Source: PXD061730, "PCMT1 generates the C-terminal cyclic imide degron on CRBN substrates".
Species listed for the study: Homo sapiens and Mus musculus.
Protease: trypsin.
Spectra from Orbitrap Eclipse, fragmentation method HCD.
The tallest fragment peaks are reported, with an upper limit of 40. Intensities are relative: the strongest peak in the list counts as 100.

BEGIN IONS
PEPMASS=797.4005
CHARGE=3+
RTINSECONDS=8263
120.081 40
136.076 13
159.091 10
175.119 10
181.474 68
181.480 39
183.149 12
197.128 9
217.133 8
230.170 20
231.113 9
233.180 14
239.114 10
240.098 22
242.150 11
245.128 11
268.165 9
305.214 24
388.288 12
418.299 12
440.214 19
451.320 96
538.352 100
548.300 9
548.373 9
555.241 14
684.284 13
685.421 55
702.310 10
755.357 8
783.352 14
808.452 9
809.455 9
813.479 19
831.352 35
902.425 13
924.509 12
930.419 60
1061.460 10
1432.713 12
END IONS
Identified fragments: 120.08 is Imm-F, 217.13 is a(2), 242.15 is int(LQ), 245.13 is b(2), 268.17 is int(PLG), 305.21 is intact tag, 440.21 is int(PLGGD), 451.32 is y(1), 538.35 is y(2), 555.24 is int(PLGGDD), 685.42 is y(3), 702.31 is b(7), 813.48 is y(4), 831.35 is b(8), 902.43 is a(9), 924.51 is y(5)-NH3, 930.42 is b(9), 1061.46 is b(10)
ID: FPLGGDDEVMSSTLQQFSK[+304.2071]
Probability: 0.99
Calculated monoisotopic mass: 2389.1796 Da
Observed mass: 2389.180 Da
Residues the ladder does not order: F1-P2, L3-D7, S11-Q15